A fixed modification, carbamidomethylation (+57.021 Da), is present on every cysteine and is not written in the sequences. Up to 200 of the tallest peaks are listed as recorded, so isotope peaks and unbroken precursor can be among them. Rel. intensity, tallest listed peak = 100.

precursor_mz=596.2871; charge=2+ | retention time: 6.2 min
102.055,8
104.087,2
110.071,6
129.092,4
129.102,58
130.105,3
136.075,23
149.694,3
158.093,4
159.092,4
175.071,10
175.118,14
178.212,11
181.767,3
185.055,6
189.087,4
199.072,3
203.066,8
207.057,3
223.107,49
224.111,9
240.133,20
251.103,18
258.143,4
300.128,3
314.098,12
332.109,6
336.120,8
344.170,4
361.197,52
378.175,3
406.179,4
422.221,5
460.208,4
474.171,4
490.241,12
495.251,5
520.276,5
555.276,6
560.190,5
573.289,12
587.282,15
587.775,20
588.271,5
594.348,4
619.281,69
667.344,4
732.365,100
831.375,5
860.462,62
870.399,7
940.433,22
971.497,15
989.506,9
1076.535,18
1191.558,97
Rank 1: DSEKIEEWR
ID confidence: near certain
Modified residues: none
Bonds covered: 8 of 8
Precursor neutral mass: 1190.560 Da
Residues the ladder does not order: none
What each peak is:
  732.365 y5
  1191.558 precursor
  619.281 y4
  860.462 y6
  361.197 y2
  240.133 internal EK-18
  587.775 precursor-17^2+
  1076.535 y8
  587.282 precursor-18^2+
  971.497 y7-18
  175.118 y1
  490.241 y3
  573.289 b5
  314.098 b3-18
  175.071 a2
  989.506 y7
  102.055 Imm-E
  203.066 b2
  185.055 b2-18
  555.276 b5-18
  332.109 b3
  495.251 y7^2+
  831.375 b7
  422.221 y6-17^2+
  460.208 b4
  344.170 y2-17
  158.093 y1-17
  159.092 Imm-W
  258.143 internal EK

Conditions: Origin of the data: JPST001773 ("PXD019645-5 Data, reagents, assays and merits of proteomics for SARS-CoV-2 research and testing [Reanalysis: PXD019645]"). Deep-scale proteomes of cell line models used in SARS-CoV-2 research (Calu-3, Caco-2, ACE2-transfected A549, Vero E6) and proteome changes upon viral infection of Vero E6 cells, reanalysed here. Proteolysis: trypsin. Acquisition was done on Orbitrap Fusion Lumos.